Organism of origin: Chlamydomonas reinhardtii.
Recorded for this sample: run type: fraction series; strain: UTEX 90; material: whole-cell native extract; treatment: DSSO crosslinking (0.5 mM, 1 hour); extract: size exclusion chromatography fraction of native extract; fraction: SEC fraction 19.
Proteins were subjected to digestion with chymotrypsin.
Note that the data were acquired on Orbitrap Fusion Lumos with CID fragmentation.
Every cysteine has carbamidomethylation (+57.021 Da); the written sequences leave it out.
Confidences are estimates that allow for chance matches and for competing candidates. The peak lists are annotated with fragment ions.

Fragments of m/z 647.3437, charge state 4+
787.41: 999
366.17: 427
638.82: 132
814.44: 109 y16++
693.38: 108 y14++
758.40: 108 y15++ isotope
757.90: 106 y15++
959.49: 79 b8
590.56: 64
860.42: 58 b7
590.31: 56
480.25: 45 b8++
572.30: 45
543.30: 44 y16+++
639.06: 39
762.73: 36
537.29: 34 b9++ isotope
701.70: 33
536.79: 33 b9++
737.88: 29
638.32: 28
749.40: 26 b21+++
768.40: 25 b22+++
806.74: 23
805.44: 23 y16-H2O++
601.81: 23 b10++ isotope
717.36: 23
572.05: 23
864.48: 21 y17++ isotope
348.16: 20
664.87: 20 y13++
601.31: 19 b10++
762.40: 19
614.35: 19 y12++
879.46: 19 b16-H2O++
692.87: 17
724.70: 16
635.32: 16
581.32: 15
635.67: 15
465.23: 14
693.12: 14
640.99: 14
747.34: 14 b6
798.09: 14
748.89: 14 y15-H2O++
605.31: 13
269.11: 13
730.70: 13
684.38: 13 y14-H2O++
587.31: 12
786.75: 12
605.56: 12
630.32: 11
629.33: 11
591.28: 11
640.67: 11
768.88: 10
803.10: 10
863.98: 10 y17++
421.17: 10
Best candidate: KEM(ox)NIDLVIEGTGVFIDKVGAGKH
Confidence: 90%
Other contenders: none close
Mods: oxidation on M3; Calculated monoisotopic mass: 2585.3523 Da; Precursor mass error: -2.6 ppm; Matched intensity: 30%; Backbone bonds with an ion: 9 of 23; Protein's organism: Chlamydomonas reinhardtii; Neutral mass: 2585.346 Da; Cleavage: one end was not made by the enzyme